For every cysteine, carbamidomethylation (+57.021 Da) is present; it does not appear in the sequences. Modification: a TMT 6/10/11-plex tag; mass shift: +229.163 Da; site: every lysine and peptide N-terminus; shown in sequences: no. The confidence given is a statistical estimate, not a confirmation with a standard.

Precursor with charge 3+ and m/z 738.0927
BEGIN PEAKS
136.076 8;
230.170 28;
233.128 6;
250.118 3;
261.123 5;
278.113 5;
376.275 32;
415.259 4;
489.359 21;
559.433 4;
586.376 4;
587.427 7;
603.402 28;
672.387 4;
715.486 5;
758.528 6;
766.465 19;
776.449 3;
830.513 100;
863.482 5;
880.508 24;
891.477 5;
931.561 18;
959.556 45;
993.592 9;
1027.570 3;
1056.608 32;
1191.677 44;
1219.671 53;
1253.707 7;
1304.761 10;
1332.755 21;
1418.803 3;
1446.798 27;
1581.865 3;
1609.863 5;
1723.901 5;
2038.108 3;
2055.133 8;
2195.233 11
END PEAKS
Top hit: KQDEPYLNYNLK, 99%
Formula: C93[13C]12H165N20[15N]3O28; Calculated mass: 2211.2508 Da; Mass error: +2.5 ppm; Backbone bonds with an ion: 11 of 11; Residues the ladder does not order: none
Ion assignments: 136.08 imm. Y, 230.17 tag ion, 233.13 internal PY-CO, 250.12 internal NY-CO, 261.12 internal PY, 278.11 internal NY, 376.28 y1, 489.36 y2, 559.43 a1, 586.38 y3-NH3, 587.43 b1, 603.40 y3, 715.49 b2, 766.47 y4, 830.51 b3, 863.48 y5-NH3, 880.51 y5, 931.56 a4, 959.56 b4, 993.59 y6, 1056.61 b5, 1191.68 a6, 1219.67 b6, 1253.71 y8, 1304.76 a7, 1332.76 b7, 1418.80 a8, 1446.80 b8, 1581.87 a9, 1609.86 b9, 1723.90 b10

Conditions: Sample from Staphylococcus aureus. The sample: tmt mix: ticagrelor doses and temperatures (2D thermal proteome profiling). Digestion was done with trypsin. Recorded on Q Exactive.